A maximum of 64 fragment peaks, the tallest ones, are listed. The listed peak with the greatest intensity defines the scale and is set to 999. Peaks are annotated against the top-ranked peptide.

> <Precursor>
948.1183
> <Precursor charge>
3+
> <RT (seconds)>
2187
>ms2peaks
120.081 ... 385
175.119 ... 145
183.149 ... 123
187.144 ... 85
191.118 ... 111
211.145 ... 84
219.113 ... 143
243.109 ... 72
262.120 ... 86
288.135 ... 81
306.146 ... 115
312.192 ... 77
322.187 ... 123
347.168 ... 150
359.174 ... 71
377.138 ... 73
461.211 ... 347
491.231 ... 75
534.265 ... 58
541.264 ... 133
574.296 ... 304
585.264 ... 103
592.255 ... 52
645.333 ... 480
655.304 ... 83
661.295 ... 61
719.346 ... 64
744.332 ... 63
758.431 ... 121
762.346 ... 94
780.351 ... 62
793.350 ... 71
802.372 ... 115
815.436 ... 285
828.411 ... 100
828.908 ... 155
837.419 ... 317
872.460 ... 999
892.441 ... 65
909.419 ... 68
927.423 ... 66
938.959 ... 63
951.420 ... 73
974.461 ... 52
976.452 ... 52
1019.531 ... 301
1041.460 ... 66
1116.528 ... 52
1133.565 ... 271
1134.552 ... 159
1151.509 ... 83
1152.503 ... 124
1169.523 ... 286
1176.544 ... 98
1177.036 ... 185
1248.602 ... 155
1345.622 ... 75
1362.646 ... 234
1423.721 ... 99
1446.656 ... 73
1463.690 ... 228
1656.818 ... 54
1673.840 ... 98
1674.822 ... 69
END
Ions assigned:
y1+ +R 175.119
y3+ +GD 347.168
y4+ +N 461.211
y5+ +L 574.296
y6+ +A 645.333
y8+ +GL 815.436
y9+ +G 872.460
y10+ +F 1019.531
y11+ +N 1133.565
y12+ +D 1248.602
y13+ +N 1362.646
y14+ +T 1463.690
y16+ +PL 1673.840
y16++ 837.419
b2+ +FA 219.113
b3+ +S 306.146
b6+ +AGG 491.231
b9+ +STT 780.351
b10+ +F 927.423
b11+ +N 1041.460
b12+ +Q 1169.523
y13-NH3+ 1345.622
y14-NH3+ 1446.656
y16-NH3+ 1656.818
y16-H2O++ 828.411
y16-NH3++ 828.908
y17-H2O++ 892.441
b3-H2O+ 288.135
b4-H2O+ 359.174
b8-H2O+ 661.295
b9-H2O+ 762.346
b10-H2O+ 909.419
b12-H2O+ 1151.509
b12-NH3+ 1152.503
a2+ 191.118
internal PL-CO 183.149
internal PL 211.145
internal NQ 243.109
internal FN 262.120
internal PLT 312.192
internal PLTND 541.264
internal PLTNDN 655.304
immonium F 120.081
Peptide: FASAGGSTTFNQPLTNDNFGGLALNGDR (99%)
Modifications: none
Calculated mass: 2841.3318 Da
Bond coverage: 19 of 27
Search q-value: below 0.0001
Stretches of unproven order: F1-A2, A4-G6, S7-T9, P13-L14, G21-L22, G26-D27

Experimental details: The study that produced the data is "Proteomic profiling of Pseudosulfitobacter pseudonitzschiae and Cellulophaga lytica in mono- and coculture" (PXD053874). Species in the dataset: Cellulophaga lytica and Pseudosulfitobacter pseudonitzschiae. The sample: material: cells from agar colonies; medium: RMAR agar (1.2% agar). Protease for the digest: trypsin. These are HCD spectra acquired on Orbitrap Exploris 480.